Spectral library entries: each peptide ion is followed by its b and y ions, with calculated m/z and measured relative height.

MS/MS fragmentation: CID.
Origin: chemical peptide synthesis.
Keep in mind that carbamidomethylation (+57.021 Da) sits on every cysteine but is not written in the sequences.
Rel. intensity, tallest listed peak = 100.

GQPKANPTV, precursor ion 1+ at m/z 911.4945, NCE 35
283.140,1 b(3)
316.187,2 y(3)
411.235,21 b(4)
430.230,2 y(4)
482.272,15 b(5)
501.267,1 y(5)
596.315,55 b(6)
629.362,1 y(6)
693.368,4 b(7)
726.414,100 y(7)
794.416,7 b(8)
854.473,1 y(8)

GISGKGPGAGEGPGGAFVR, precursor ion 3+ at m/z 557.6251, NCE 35
171.113,3 b(2)
175.119,1 y(1)
211.132,1 y(3)²⁺
222.134,1 b(5)²⁺
246.650,1 y(4)²⁺
258.145,2 b(3)
274.187,2 y(2)
275.161,1 y(5)²⁺
299.171,1 b(7)²⁺
303.672,1 y(6)²⁺
315.166,1 b(4)
352.198,47 y(7)²⁺
363.201,1 b(9)²⁺
380.709,35 y(8)²⁺
391.711,1 b(10)²⁺
421.256,6 y(3)
443.261,3 b(5)
445.230,2 y(9)²⁺
456.233,6 b(11)²⁺
473.741,9 y(10)²⁺
484.743,22 b(12)²⁺
492.293,5 y(4)
509.259,2 y(11)²⁺
533.270,3 b(13)²⁺
537.770,2 y(12)²⁺
549.314,10 y(5)
586.296,3 y(13)²⁺
590.291,3 b(15)²⁺
597.336,1 b(7)
606.336,10 y(6)
614.807,7 y(14)²⁺
625.810,5 b(16)²⁺
654.357,3 b(8)
678.855,2 y(15)²⁺
699.344,2 b(17)²⁺
703.389,27 y(7)
725.394,5 b(9)
748.878,4 b(18)²⁺
750.881,100 y(17)²⁺
760.410,15 y(8)
782.416,3 b(10)
807.423,1 y(18)²⁺
889.453,1 y(9)
911.458,13 b(11)
946.474,1 y(10)
968.480,14 b(12)
1017.511,1 y(11)
1122.554,1 b(14)
1228.607,1 y(14)

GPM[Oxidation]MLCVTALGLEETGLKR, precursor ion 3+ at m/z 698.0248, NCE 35
237.163,2 y(4)²⁺
287.687,2 y(5)²⁺
302.117,5 b(3)
303.214,3 y(2)
352.208,2 y(6)²⁺
416.298,3 y(3)
416.730,3 y(7)²⁺
433.157,5 b(4)
473.272,8 y(8)²⁺
473.319,8 y(4)
501.783,6 y(9)²⁺
546.241,14 b(5)
558.325,4 y(10)²⁺
574.367,9 y(5)
593.843,7 y(11)²⁺
644.367,21 y(12)²⁺
693.901,1 y(13)²⁺
703.410,4 y(6)
706.272,5 b(6)
773.917,99 y(14)²⁺
805.341,5 b(7)
830.459,84 y(15)²⁺
832.452,15 y(7)
895.979,100 y(16)²⁺
906.388,3 b(8)
945.536,7 y(8)
959.478,7 b(18)²⁺
977.425,5 b(9)
1002.558,13 y(9)
1018.023,1 y(18)²⁺
1090.509,2 b(10)
1115.642,3 y(10)
1147.531,3 b(11)
1186.679,2 y(11)
1260.615,1 b(12)
1287.727,1 y(12)
1386.795,1 y(13)
1389.657,1 b(13)
1518.700,1 b(14)
1790.950,1 y(16)

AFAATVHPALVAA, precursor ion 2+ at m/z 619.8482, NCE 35
219.113,1 b(2)
260.160,1 y(3)
290.150,2 b(3)
361.187,2 b(4)
373.245,1 y(4)
389.235,1 y(8)²⁺
398.211,1 b(8)²⁺
433.730,1 b(9)²⁺
439.758,1 y(9)²⁺
444.282,1 y(5)
462.235,1 b(5)
475.277,1 y(10)²⁺
490.272,2 b(10)²⁺
510.795,1 y(11)²⁺
539.806,17 b(11)²⁺
541.334,2 y(6)
561.303,64 b(6)
575.324,100 b(12)²⁺
678.393,3 y(7)
698.362,2 b(7)
777.462,2 y(8)
795.415,1 b(8)
866.452,1 b(9)
878.509,4 y(9)
949.547,2 y(10)
979.536,7 b(10)
1020.584,3 y(11)
1078.604,19 b(11)
1149.641,1 b(12)
1167.652,1 y(12)

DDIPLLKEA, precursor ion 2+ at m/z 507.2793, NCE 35
219.098,3 y(2)
231.061,3 b(2)
287.184,1 y(5)²⁺
335.710,4 y(6)²⁺
344.145,29 b(3)
347.193,15 y(3)
392.252,4 y(7)²⁺
398.234,1 b(7)²⁺
441.198,1 b(4)
449.766,1 y(8)²⁺
460.277,4 y(4)
462.755,9 b(8)²⁺
554.282,3 b(5)
573.361,1 y(5)
667.366,17 b(6)
670.413,100 y(6)
783.497,4 y(7)
795.461,7 b(7)
898.524,1 y(8)
924.504,6 b(8)

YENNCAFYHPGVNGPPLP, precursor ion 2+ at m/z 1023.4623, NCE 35
293.113,1 b(2)
326.207,2 y(3)
407.156,3 b(3)
423.260,33 y(4)
480.282,11 y(5)
521.199,8 b(4)
574.298,1 y(11)²⁺
594.325,6 y(6)
600.232,3 b(9)²⁺
648.759,1 b(10)²⁺
677.269,1 b(11)²⁺
681.230,13 b(5)
683.351,1 y(13)²⁺
693.393,3 y(7)
726.804,2 b(12)²⁺
750.414,7 y(8)
752.267,10 b(6)
763.366,5 y(14)²⁺
783.825,2 b(13)²⁺
812.336,9 b(14)²⁺
820.388,30 y(15)²⁺
847.467,92 y(9)
860.862,7 b(15)²⁺
899.335,14 b(7)
909.389,19 b(16)²⁺
941.931,2 y(17)²⁺
984.526,58 y(10)
1062.399,12 b(8)
1147.589,55 y(11)
1199.458,100 b(9)
1294.658,53 y(12)
1296.510,3 b(10)
1353.532,4 b(11)
1365.695,28 y(13)
1452.600,51 b(12)
1525.726,16 y(14)
1566.643,45 b(13)
1623.665,48 b(14)
1639.769,6 y(15)
1720.717,5 b(15)
1753.812,1 y(16)
1930.854,1 b(17)